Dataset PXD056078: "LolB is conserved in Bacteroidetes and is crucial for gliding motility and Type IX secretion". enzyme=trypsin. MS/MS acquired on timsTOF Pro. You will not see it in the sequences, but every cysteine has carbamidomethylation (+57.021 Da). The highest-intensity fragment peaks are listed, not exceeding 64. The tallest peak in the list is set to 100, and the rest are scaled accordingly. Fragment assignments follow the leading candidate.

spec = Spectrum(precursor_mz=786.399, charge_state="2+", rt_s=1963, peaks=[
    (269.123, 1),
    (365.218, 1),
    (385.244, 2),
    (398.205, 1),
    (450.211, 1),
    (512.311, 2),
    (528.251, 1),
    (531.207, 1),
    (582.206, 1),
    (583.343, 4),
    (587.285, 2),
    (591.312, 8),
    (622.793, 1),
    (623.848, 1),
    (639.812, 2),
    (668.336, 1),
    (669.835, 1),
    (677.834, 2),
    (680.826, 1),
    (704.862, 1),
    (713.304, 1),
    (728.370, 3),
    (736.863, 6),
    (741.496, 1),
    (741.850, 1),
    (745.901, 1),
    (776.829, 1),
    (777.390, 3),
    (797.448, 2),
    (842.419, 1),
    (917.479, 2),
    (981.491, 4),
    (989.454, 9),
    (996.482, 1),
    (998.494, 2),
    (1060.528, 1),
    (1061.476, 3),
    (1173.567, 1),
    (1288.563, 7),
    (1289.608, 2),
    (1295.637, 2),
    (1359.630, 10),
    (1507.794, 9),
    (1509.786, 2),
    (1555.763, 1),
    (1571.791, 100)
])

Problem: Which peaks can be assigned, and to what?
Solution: 365.218: y3 +AFK, 591.312: y5 +PE, 728.370: y6 +H, 842.419: y7 +N, 989.454: y8 +M[Oxidation], 1173.567: y10 +LA, 587.285: y10++, 1359.630: y12 +AD, 736.863: y13++ +L, 512.311: b5, 583.343: b6 +A, 981.491: b9 +M[Oxidation]NH, 639.812: b12++ +PEA, 996.482: y9-CH4SO, 1295.637: y12-CH4SO, 704.862: y13-CH4SO++, 917.479: b9-CH4SO, 1060.528: b10-H2O, 777.390: precursor-H2O++, 1571.791: precursor

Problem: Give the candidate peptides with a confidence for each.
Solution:
- VLADLAM[Oxidation]NHPEAFK, 99%

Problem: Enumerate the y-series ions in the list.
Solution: y3, y5, y6, y7, y8, y10, y12 and y13.